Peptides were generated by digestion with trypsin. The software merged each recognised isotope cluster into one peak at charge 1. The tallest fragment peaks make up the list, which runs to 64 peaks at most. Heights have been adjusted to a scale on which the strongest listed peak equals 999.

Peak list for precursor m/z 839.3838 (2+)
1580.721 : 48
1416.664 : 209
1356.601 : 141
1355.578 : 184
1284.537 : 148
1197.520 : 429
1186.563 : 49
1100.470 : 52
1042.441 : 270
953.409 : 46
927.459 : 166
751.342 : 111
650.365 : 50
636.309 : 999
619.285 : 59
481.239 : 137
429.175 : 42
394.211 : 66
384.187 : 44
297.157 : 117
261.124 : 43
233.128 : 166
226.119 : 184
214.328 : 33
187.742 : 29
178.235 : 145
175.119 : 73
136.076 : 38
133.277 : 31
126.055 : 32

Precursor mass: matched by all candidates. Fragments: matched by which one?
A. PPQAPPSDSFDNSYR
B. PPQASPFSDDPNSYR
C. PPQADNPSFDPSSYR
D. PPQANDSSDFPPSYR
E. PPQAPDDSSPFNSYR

PPQASPFSDDPNSYR, option B.

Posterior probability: 90%
What each peak is: 136.076: imm. Y, 175.119: y1, 226.119: internal PQ, 297.157: internal PQA, 384.187: internal PQAS, 394.211: b4, 481.239: b5, 619.285: y5-NH3, 636.309: y5, 751.342: y6, 953.409: y8, 1042.441: b10, 1100.470: y9, 1197.520: y10, 1284.537: y11, 1355.578: y12, 1580.721: y14